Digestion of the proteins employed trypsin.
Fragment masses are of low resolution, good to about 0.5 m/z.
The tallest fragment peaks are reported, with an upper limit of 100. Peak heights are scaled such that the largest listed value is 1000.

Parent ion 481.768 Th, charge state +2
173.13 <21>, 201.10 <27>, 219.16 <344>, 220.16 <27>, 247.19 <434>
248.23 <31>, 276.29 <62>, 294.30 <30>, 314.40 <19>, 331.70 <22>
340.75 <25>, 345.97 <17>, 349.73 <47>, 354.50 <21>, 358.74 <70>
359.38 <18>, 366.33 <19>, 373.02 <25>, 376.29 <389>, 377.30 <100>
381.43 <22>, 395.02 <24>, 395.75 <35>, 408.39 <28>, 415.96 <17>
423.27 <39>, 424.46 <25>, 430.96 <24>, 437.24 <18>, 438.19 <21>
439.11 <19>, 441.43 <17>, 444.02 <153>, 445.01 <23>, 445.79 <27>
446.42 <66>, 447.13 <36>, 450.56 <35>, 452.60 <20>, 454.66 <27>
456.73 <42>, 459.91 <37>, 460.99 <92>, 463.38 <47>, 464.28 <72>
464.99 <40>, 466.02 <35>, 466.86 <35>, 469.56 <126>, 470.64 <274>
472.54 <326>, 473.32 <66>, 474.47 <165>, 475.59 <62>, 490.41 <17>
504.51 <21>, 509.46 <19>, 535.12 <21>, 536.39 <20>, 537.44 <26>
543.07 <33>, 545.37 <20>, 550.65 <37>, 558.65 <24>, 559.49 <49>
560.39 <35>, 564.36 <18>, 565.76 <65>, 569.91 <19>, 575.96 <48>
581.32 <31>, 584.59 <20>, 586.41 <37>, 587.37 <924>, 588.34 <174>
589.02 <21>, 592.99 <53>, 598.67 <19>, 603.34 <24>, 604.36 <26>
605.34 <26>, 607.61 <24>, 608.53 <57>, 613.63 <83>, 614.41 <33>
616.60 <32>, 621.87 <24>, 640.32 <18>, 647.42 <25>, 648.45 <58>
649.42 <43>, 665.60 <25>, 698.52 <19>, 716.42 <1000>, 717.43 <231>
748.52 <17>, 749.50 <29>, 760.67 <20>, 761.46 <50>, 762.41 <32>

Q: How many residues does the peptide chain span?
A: Residues: 8.

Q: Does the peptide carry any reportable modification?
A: No, there is none to report.

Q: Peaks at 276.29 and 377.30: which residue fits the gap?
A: Here the gap is 101.01, a match for threonine (T) with its residue mass of 101.05.

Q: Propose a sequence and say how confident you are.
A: FVEPLTTR (99%)

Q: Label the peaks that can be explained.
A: 219.16: a2; 247.19: b2; 276.29: y2; 376.29: b3; 377.30: y3; 472.54: parent-H2O^2; 586.41: b5; 587.37: y5; 588.34: y5+i; 716.42: y6; 717.43: y6+i

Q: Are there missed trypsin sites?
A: Zero missed sites.

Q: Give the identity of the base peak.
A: m/z 716.42 is assigned as y6, that is, the last 6 residues (EPLTTR), charge 1+.

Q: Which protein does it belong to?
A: GEM-interacting protein (CGI_10014639, K1Q9R3), residues 399 to 406 (other genes whose proteins hold it: 6).